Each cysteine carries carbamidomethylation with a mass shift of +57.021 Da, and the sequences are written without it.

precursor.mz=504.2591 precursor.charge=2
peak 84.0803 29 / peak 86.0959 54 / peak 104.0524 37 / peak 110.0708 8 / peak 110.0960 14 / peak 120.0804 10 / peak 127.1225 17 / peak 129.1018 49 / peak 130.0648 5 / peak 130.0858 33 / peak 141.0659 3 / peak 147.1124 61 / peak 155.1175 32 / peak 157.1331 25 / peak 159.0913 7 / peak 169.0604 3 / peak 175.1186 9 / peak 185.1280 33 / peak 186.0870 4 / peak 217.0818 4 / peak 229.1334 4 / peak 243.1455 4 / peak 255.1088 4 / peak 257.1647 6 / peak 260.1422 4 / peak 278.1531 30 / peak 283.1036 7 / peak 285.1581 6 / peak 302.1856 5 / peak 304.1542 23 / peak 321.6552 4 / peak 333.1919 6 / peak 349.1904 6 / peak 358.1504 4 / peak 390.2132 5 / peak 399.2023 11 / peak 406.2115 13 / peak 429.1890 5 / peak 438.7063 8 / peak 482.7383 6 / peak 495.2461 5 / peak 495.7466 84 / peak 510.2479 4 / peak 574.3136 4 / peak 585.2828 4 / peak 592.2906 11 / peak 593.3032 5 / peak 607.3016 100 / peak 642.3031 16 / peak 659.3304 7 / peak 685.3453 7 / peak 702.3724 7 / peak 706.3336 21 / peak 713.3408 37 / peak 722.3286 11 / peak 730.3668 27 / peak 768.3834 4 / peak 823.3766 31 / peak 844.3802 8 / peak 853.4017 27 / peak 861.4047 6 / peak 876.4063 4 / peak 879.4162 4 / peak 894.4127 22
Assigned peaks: y1 = 147.1124; y2 = 278.1531; y3 = 349.1904; y4 = 406.2115; y5 = 592.2906; y6 = 706.3336; y7 = 853.4017; b1 = 155.1175; b2 = 302.1856; b5 = 659.3304; b6 = 730.3668; b7 = 861.4047; y1-H2O = 129.1018; y1-NH3 = 130.0858; y2-H2O = 260.1422; b2-NH3 = 285.1581; b3-NH3 = 399.2023; b4-NH3 = 585.2828; b5-NH3 = 642.3031; b5-NH3²⁺ = 321.6552; b6-NH3 = 713.3408; b7-NH3 = 844.3802; a1 = 127.1225; a6 = 702.3724; parent-NH3²⁺ = 495.7466; int NWG = 358.1504; int NWGA = 429.1890; imm(K-NH3) = 84.0803; imm(M) = 104.0524; imm(F) = 120.0804; imm(W) = 159.0913
Proposed peptide: (+26)-KFNWGAMK
Probability correct: 90%
Next best: none close
Modified residues: an acetaldehyde adduct on the N-terminus | Theoretical neutral mass: 1006.5059 Da | Intensity explained: 59% | Backbone bonds with an ion: 7 of 7 | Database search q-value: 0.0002

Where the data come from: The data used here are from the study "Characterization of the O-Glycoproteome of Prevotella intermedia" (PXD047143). Species sampled: Prevotella intermedia ATCC 25611 = DSM 20706. Sample conditions: strain: ATCC 25611. The peptides result from digestion with trypsin. Data acquired on Orbitrap Fusion Lumos.